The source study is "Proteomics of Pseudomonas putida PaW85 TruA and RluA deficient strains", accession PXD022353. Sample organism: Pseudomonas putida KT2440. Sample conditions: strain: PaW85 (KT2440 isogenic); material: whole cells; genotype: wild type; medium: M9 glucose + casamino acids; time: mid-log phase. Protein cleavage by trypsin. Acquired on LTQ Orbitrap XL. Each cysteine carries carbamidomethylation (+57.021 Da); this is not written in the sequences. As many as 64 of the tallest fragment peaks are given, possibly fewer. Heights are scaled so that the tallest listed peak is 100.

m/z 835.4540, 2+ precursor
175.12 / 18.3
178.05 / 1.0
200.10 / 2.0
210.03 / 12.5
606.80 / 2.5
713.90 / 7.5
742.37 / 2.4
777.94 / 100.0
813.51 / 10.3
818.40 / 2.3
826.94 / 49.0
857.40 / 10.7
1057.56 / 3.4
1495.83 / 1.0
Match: DKGLQAEDVVAVNRR, probability 0.90
Chemical formula: C69H120N24O24 | Calculated mass: 1668.8907 Da | Mass error: +1.6 ppm | Protein: Cold-shock protein (PP_1209, Q88NJ8) | Protein positions: 183-197 | Stretches of unproven order: G3-E7, V9-R14
Assignments:
777.94: y14(2+)
826.94: parent-NH3(2+)
175.12: y1
857.40: b8
813.51: y7
713.90: y13(2+)
742.37: b7
200.10: internal QA